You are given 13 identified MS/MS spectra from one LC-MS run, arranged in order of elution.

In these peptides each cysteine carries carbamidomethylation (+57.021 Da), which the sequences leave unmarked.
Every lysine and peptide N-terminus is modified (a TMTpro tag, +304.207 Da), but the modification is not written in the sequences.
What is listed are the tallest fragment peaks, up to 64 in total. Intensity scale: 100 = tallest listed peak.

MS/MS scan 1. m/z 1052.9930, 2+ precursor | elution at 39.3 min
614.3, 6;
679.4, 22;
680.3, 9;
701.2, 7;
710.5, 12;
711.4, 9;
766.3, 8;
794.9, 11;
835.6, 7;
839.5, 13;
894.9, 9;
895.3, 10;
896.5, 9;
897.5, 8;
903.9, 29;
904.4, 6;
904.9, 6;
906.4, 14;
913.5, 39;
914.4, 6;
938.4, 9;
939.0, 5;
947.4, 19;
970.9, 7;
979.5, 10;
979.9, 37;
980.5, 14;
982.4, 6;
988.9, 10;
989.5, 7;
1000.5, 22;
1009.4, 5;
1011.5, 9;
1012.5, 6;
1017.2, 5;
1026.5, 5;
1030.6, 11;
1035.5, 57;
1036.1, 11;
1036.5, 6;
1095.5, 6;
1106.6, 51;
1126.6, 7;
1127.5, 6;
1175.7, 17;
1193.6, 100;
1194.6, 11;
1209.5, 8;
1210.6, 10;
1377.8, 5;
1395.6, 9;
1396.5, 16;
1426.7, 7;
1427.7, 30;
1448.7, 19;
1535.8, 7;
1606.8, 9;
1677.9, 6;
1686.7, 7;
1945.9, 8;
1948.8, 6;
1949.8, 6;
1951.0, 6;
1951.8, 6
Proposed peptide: DSGDGAGDDDADTGTK
Certainty: high, 90%
Modified residues: only the fixed ones
Precursor mass error: +1.2 ppm
Residues the ladder does not order: D1-D4, G5-D8, A11-D12, T13-K16
Fragment ions:
m/z 679.4: b(4)
m/z 680.3: b(4) isotope
m/z 710.5: y(4)
m/z 979.5: b(8)
m/z 1011.5: y(7)
m/z 1012.5: y(7) isotope
m/z 1126.6: y(8)
m/z 1127.5: y(8) isotope
m/z 1209.5: b(10)
m/z 1377.8: b(12)-H2O
m/z 1395.6: b(12)
m/z 1426.7: y(12)
m/z 1535.8: b(14)-H2O

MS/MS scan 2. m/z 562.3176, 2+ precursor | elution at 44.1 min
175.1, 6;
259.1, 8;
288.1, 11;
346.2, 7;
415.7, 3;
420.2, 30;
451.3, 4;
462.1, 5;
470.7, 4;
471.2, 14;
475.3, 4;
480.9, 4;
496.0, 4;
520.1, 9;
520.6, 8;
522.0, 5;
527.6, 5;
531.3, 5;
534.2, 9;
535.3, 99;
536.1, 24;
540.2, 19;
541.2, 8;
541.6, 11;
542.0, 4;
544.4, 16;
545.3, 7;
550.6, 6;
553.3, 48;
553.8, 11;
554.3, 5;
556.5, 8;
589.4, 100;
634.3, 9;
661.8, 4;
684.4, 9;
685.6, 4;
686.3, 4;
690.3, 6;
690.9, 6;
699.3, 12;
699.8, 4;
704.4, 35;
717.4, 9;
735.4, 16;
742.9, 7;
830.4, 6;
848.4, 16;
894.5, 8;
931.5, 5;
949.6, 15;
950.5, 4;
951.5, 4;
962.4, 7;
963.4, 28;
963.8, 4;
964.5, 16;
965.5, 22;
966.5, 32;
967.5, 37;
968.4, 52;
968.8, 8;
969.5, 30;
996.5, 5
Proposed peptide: DDVTITR
Certainty: very high, 99%
Modified residues: only the fixed ones
Precursor mass error: +0.1 ppm
Residues the ladder does not order: none
Fragment ions:
m/z 175.1: y(1)
m/z 259.1: y(2)-NH3
m/z 420.2: b(1)
m/z 535.3: b(2)
m/z 553.3: p-H2O^2+
m/z 589.4: y(5)
m/z 634.3: b(3)
m/z 686.3: y(6)-H2O
m/z 704.4: y(6)
m/z 717.4: b(4)-H2O
m/z 735.4: b(4)
m/z 830.4: b(5)-H2O
m/z 848.4: b(5)
m/z 931.5: b(6)-H2O
m/z 949.6: b(6)
m/z 950.5: b(6) isotope

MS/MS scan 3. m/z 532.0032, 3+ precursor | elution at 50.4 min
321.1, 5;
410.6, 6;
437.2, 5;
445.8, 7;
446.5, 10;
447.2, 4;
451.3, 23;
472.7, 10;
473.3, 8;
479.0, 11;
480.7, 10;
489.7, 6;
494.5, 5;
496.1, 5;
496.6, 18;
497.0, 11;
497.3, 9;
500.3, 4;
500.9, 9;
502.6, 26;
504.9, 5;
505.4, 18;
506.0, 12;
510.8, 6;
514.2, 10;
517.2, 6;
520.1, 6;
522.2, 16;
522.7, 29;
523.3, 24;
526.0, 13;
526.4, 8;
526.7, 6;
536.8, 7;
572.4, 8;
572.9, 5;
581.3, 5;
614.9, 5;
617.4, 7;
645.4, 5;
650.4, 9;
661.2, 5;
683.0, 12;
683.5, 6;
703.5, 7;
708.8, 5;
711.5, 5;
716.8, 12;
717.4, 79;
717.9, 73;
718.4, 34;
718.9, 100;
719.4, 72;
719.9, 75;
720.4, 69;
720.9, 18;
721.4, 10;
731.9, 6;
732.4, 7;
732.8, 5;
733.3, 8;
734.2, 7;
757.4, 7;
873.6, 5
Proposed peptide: AREIVAQAK
Certainty: very high, 98%
Modified residues: only the fixed ones
Precursor mass error: +1.2 ppm
Residues the ladder does not order: A1-E3, I4-V5
Fragment ions:
m/z 437.2: b(5)^2+
m/z 451.3: y(1)
m/z 472.7: b(6)^2+
m/z 522.2: y(2)
m/z 526.0: p-H2O^3+
m/z 536.8: b(7)^2+
m/z 572.4: b(8)^2+
m/z 650.4: y(3)
m/z 661.2: b(3)
m/z 873.6: b(5)

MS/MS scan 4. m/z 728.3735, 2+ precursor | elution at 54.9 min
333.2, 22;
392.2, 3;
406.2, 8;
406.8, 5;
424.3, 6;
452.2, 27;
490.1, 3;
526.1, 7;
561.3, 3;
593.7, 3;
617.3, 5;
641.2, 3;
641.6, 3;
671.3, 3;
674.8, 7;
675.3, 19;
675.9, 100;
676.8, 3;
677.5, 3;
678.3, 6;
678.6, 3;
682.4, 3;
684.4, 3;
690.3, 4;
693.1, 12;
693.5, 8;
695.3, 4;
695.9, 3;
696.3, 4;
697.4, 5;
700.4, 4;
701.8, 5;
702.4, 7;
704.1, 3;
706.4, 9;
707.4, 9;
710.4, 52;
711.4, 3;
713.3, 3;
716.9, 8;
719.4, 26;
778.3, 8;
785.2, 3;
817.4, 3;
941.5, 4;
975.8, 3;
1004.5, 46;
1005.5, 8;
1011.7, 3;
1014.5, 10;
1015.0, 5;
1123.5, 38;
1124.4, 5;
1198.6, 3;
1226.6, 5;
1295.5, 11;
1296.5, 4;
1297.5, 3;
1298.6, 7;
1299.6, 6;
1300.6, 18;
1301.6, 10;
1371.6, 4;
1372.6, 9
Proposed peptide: FPESGSVDGTR
Certainty: high, 90%
Modified residues: only the fixed ones
Precursor mass error: -0.1 ppm
Residues the ladder does not order: P2-E3, S4-D8, G9-R11
Fragment ions:
m/z 333.2: y(3)
m/z 424.3: a(1)
m/z 452.2: b(1)
m/z 617.3: y(6)-NH3
m/z 678.3: b(3)
m/z 719.4: p-H2O^2+
m/z 778.3: y(8)
m/z 1004.5: y(10)
m/z 1005.5: y(10) isotope
m/z 1123.5: b(8)
m/z 1124.4: b(8) isotope

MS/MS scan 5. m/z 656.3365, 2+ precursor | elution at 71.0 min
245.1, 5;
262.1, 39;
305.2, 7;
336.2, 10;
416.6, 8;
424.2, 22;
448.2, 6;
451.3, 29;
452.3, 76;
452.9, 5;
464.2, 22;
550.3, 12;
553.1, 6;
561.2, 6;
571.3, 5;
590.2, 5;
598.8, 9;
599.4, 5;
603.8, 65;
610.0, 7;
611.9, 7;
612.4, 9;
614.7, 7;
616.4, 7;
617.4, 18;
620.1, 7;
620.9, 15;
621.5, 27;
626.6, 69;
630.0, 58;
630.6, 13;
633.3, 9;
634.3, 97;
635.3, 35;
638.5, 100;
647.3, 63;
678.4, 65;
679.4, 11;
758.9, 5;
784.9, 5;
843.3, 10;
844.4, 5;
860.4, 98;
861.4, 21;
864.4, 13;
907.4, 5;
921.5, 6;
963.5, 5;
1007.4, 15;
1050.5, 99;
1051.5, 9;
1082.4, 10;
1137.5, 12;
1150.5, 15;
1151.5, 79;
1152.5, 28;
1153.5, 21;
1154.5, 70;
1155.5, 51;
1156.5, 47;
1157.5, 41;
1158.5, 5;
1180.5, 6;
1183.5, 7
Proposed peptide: FPEWGESR
Certainty: very high, 99%
Modified residues: only the fixed ones
Precursor mass error: +0.3 ppm
Residues the ladder does not order: P2-E3
Fragment ions:
m/z 245.1: y(2)-NH3
m/z 262.1: y(2)
m/z 424.2: a(1)
m/z 448.2: y(4)
m/z 452.3: b(1)
m/z 616.4: y(5)-H2O
m/z 634.3: y(5)
m/z 635.3: y(5) isotope
m/z 647.3: p-H2O^2+
m/z 678.4: b(3)
m/z 679.4: b(3) isotope
m/z 843.3: y(7)-NH3
m/z 844.4: y(7)-NH3 isotope
m/z 860.4: y(7)
m/z 861.4: y(7) isotope
m/z 864.4: b(4)
m/z 921.5: b(5)
m/z 1050.5: b(6)
m/z 1051.5: b(6) isotope
m/z 1137.5: b(7)

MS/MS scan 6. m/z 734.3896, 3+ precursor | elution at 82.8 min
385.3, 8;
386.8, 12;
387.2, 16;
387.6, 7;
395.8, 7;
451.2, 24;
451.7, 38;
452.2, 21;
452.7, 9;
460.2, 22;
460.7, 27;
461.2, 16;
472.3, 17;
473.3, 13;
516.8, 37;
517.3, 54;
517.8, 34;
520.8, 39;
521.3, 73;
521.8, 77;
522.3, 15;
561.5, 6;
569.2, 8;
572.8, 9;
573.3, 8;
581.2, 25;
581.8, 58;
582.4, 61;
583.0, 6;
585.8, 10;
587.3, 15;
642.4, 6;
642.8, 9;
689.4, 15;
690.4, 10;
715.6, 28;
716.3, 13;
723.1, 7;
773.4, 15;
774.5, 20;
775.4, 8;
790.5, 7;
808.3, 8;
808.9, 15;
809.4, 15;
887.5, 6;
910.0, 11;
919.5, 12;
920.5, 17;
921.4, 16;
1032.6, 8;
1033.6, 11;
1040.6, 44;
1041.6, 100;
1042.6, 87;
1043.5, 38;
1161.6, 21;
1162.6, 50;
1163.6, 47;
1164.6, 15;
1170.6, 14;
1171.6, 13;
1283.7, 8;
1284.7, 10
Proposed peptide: NAAQTELEPGLWDSPLR
Certainty: high, 90%
Modified residues: only the fixed ones
Precursor mass error: +0.9 ppm
Residues the ladder does not order: N1-A3, P9-L11, D13-S14, P15-R17
Fragment ions:
m/z 385.3: y(3)
m/z 387.2: y(6)^2+
m/z 395.8: b(5)^2+
m/z 472.3: y(4) or y(8)^2+
m/z 520.8: y(9)^2+
m/z 561.5: b(3)
m/z 569.2: y(5)-H2O
m/z 581.2: b(8)^2+
m/z 585.8: y(10)^2+
m/z 587.3: y(5)
m/z 689.4: b(4)
m/z 773.4: y(6)
m/z 790.5: b(5)
m/z 808.3: b(12)^2+
m/z 919.5: b(6)
m/z 1032.6: b(7)
m/z 1040.6: y(9)
m/z 1161.6: b(8)

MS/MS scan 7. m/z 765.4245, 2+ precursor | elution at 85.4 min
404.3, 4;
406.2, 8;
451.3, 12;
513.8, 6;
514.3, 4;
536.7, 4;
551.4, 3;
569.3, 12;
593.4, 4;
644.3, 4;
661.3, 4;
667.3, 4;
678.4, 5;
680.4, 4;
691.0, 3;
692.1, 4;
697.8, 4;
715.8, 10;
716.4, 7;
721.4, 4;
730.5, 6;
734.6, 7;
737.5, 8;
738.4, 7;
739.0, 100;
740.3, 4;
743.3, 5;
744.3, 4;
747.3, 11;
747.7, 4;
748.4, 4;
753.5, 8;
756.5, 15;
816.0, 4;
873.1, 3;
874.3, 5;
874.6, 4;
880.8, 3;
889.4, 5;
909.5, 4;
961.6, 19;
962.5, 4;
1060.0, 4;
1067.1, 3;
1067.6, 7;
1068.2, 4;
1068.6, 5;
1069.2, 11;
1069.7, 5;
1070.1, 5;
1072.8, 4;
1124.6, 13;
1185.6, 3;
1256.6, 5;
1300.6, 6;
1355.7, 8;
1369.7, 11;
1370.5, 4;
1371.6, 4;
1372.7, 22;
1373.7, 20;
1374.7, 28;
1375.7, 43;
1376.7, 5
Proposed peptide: TYPWGYLAVR
Certainty: high, 90%
Modified residues: only the fixed ones
Precursor mass error: -1.2 ppm
Residues the ladder does not order: P3-W4, Y6-L7
Fragment ions:
m/z 406.2: b(1)
m/z 551.4: b(2)-H2O
m/z 569.3: b(2)
m/z 661.3: y(6)-NH3
m/z 678.4: y(6)
m/z 756.5: p-H2O^2+
m/z 909.5: b(5)
m/z 961.6: y(8)
m/z 962.5: y(8) isotope
m/z 1124.6: y(9)
m/z 1185.6: b(7)
m/z 1256.6: b(8)
m/z 1355.7: b(9)

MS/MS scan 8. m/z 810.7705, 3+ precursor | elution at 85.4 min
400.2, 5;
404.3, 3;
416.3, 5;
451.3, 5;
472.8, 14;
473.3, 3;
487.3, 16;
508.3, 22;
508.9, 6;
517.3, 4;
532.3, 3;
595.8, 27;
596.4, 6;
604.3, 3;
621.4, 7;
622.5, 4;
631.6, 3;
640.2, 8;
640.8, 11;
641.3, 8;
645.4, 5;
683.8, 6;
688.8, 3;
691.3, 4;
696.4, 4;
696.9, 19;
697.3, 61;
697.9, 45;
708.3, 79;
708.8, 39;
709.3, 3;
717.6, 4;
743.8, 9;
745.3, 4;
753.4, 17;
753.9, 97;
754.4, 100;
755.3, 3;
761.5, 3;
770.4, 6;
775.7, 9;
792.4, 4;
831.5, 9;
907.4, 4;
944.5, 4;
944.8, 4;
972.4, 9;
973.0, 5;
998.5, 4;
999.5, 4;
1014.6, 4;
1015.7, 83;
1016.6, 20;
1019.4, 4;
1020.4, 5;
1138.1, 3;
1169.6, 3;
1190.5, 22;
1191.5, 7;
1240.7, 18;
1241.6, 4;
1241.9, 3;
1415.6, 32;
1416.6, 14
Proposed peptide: VLSLNLAPQPGETDGFSPQR
Certainty: very high, 99%
Modified residues: only the fixed ones
Precursor mass error: +0.9 ppm
Residues the ladder does not order: P8-Q9, P10-G11, T13-D14, G15-F16, P18-R20
Fragment ions:
m/z 400.2: y(3)
m/z 404.3: b(1)
m/z 472.8: b(6)^2+
m/z 487.3: y(4)
m/z 508.3: b(7)^2+
m/z 517.3: b(2)
m/z 595.8: y(11)^2+
m/z 604.3: b(3)
m/z 691.3: y(6)
m/z 697.9: b(11)^2+
m/z 708.3: y(13)^2+
m/z 717.6: b(4)
m/z 743.8: y(14)^2+
m/z 753.9: b(12)-H2O^2+
m/z 831.5: b(5)
m/z 907.4: y(8)
m/z 944.5: b(6)
m/z 972.4: b(16)^2+
m/z 1015.7: b(7)
m/z 1016.6: b(7) isotope
m/z 1019.4: y(9)-NH3
m/z 1190.5: y(11)
m/z 1191.5: y(11) isotope
m/z 1240.7: b(9)
m/z 1241.6: b(9) isotope
m/z 1415.6: y(13)
m/z 1416.6: y(13) isotope

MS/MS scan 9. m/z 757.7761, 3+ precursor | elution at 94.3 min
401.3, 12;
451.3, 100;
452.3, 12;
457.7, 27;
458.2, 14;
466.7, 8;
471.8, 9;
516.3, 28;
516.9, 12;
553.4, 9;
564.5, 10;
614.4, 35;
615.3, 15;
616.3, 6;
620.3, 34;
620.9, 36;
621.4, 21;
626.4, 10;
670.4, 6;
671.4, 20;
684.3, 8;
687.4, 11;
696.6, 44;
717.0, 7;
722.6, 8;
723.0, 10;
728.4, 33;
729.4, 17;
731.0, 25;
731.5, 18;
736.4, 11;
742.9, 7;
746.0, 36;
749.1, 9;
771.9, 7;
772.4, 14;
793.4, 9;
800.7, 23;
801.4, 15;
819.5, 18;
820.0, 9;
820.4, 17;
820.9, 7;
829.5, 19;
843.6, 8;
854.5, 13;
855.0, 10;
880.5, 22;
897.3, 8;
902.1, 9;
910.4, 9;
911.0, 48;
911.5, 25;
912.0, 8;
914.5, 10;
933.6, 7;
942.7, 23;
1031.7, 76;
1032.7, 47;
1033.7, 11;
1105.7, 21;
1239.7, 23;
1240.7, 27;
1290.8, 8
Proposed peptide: LALLGAVYGQTSGDGLK
Certainty: very high, 99%
Modified residues: only the fixed ones
Precursor mass error: -2.9 ppm
Residues the ladder does not order: L1-G5, G9-Q10
Fragment ions:
m/z 451.3: y(1)
m/z 452.3: y(1) isotope
m/z 553.4: b(8)^2+
m/z 564.5: y(2)
m/z 621.4: y(3)
m/z 687.4: b(11)-H2O^2+ or a(4)
m/z 696.6: b(11)^2+
m/z 731.0: b(12)-H2O^2+
m/z 736.4: y(4)
m/z 772.4: b(5)
m/z 793.4: y(5)
m/z 843.6: b(6)
m/z 854.5: b(15)^2+
m/z 880.5: y(6)
m/z 902.1: b(16)-H2O^2+
m/z 911.0: b(16)^2+
m/z 942.7: b(7)
m/z 1105.7: b(8)
m/z 1290.8: b(10)

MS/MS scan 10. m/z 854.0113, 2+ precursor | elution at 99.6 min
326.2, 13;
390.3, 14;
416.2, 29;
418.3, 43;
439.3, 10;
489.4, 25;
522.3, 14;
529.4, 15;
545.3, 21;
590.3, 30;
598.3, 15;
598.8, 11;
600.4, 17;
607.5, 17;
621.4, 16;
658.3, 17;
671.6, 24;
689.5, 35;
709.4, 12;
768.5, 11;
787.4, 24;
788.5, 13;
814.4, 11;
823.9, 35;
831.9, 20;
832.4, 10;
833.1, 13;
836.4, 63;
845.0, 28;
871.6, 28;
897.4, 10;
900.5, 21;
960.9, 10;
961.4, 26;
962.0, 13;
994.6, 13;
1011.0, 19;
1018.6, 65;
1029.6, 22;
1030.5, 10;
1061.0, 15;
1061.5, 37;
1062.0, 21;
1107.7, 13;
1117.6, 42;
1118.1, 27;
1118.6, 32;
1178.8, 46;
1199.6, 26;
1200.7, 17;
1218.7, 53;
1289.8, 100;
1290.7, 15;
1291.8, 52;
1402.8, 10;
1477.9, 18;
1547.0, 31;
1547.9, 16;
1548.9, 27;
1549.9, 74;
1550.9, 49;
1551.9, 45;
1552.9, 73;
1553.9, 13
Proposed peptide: LATVFGTLALPSGR
Certainty: very high, 99%
Modified residues: only the fixed ones
Precursor mass error: +1.7 ppm
Residues the ladder does not order: P11-R14
Fragment ions:
m/z 390.3: a(1)
m/z 416.2: y(4)
m/z 418.3: b(1)
m/z 489.4: b(2)
m/z 529.4: y(5)
m/z 590.3: b(3)
m/z 600.4: y(6)
m/z 671.6: b(4)-H2O
m/z 689.5: b(4)
m/z 814.4: y(8)
m/z 836.4: b(5)
m/z 845.0: p-H2O^2+
m/z 871.6: y(9)
m/z 994.6: b(7)
m/z 1018.6: y(10)
m/z 1107.7: b(8)
m/z 1117.6: y(11)
m/z 1178.8: b(9)
m/z 1218.7: y(12)
m/z 1289.8: y(13)
m/z 1290.7: y(13) isotope
m/z 1291.8: b(10)

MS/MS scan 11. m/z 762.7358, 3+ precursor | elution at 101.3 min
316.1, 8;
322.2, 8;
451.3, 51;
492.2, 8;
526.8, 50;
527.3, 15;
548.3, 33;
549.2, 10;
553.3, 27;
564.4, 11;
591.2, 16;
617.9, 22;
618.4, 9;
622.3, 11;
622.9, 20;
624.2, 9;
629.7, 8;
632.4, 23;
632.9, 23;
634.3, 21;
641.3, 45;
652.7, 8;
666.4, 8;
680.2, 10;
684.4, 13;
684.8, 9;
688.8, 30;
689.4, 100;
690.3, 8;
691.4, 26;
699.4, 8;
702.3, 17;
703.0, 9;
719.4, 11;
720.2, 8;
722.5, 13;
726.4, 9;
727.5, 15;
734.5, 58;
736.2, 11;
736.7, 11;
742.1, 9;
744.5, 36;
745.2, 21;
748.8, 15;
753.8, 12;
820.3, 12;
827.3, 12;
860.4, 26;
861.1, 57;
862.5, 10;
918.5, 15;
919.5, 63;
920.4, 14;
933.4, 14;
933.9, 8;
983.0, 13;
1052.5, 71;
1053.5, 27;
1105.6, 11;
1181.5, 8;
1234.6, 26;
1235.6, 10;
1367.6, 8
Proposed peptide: EWVTVWEPTGYAAAVFR
Certainty: very high, 99%
Modified residues: only the fixed ones
Precursor mass error: +2.2 ppm
Residues the ladder does not order: E1-V3, T9-Y11, F16-R17
Fragment ions:
m/z 322.2: y(2)
m/z 492.2: y(4)
m/z 526.8: y(10)^2+
m/z 591.2: y(11)^2+
m/z 634.3: y(6)
m/z 666.4: b(8)^2+
m/z 684.4: y(12)^2+
m/z 691.4: a(3)
m/z 719.4: b(3)
m/z 820.3: b(4)
m/z 827.3: b(11)^2+
m/z 862.5: b(12)^2+
m/z 919.5: b(5)
m/z 920.4: b(5) isotope
m/z 933.4: b(14)^2+
m/z 983.0: b(15)^2+
m/z 1052.5: y(10)
m/z 1053.5: y(10) isotope
m/z 1105.6: b(6)
m/z 1181.5: y(11)
m/z 1234.6: b(7)
m/z 1235.6: b(7) isotope
m/z 1367.6: y(12)

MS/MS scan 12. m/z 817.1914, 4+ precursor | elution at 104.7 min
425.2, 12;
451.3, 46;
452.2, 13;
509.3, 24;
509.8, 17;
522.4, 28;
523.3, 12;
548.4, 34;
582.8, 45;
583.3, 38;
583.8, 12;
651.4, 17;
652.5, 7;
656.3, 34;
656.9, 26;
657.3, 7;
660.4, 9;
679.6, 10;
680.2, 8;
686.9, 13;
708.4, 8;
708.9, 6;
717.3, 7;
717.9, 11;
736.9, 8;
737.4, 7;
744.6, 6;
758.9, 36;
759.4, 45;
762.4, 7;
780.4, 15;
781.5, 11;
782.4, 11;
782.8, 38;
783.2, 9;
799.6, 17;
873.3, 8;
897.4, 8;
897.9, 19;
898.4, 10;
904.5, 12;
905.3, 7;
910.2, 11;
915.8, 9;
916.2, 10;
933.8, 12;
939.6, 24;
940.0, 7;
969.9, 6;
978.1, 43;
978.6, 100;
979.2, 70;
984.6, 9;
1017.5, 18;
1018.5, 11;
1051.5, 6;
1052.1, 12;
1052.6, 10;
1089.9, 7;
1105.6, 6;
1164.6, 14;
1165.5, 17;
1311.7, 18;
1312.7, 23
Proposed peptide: EEDPELFFPIGNTGPALLQIEEAK
Certainty: high, 90%
Modified residues: only the fixed ones
Precursor mass error: -1.5 ppm
Residues the ladder does not order: E1-E5, P9-I10, G11-T13, P15-I20
Fragment ions:
m/z 451.3: y(1)
m/z 452.2: y(1) isotope
m/z 522.4: y(2)
m/z 523.3: y(2) isotope
m/z 582.8: b(7)^2+
m/z 651.4: y(3)
m/z 652.5: y(3) isotope
m/z 656.3: b(8)^2+
m/z 708.4: y(10)^2+
m/z 736.9: y(11)^2+
m/z 762.4: y(4)-H2O
m/z 780.4: y(4)
m/z 873.3: y(14)^2+
m/z 897.9: b(13)^2+
m/z 904.5: b(5)
m/z 905.3: b(5) isotope
m/z 978.1: y(16)^2+
m/z 1017.5: b(6)
m/z 1018.5: b(6) isotope
m/z 1051.5: y(17)^2+
m/z 1164.6: b(7)
m/z 1311.7: b(8)

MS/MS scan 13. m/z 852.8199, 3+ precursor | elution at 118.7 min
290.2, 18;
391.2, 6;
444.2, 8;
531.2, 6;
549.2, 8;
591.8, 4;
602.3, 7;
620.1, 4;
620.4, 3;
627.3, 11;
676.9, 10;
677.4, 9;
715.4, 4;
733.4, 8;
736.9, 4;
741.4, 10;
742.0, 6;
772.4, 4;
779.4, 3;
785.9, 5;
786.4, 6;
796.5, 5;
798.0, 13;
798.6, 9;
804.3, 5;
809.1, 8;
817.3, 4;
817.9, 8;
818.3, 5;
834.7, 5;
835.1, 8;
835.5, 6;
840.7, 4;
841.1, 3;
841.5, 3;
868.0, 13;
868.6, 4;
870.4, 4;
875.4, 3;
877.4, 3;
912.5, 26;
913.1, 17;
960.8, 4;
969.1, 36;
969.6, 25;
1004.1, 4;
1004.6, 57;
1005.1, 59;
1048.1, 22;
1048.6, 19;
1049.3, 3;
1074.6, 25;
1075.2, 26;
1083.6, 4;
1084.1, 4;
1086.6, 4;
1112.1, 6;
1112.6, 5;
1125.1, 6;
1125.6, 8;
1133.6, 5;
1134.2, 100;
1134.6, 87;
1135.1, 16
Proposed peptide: IVPVLQEVAVELSAALASATPSS
Certainty: high, 90%
Modified residues: only the fixed ones
Precursor mass error: -0.2 ppm
Residues the ladder does not order: I1-V10, P21-S23
Fragment ions:
m/z 290.2: y(3)
m/z 391.2: y(4)
m/z 444.2: y(5)-H2O
m/z 531.2: y(6)-H2O
m/z 549.2: y(6)
m/z 602.3: y(7)-H2O
m/z 620.4: y(7)
m/z 676.9: b(10)^2+
m/z 715.4: y(8)-H2O
m/z 733.4: y(8)
m/z 741.4: b(11)^2+
m/z 786.4: y(9)-H2O
m/z 798.0: b(12)^2+
m/z 804.3: y(9)
m/z 868.0: b(14)-H2O^2+
m/z 875.4: y(10)
m/z 912.5: b(15)^2+
m/z 969.1: b(16)^2+
m/z 1004.6: b(17)^2+
m/z 1048.1: b(18)^2+
m/z 1074.6: b(19)-H2O^2+
m/z 1134.2: b(20)^2+

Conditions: In terms of species, the sample is from Streptomyces formicae. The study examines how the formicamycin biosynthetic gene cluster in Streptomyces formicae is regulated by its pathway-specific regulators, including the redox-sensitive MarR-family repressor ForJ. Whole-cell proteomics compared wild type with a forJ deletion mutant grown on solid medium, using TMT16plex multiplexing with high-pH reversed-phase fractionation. enzyme=trypsin. Tandem mass spectra were obtained on Orbitrap Eclipse by means of CID fragmentation. Fragment m/z values are accurate only to about 0.5.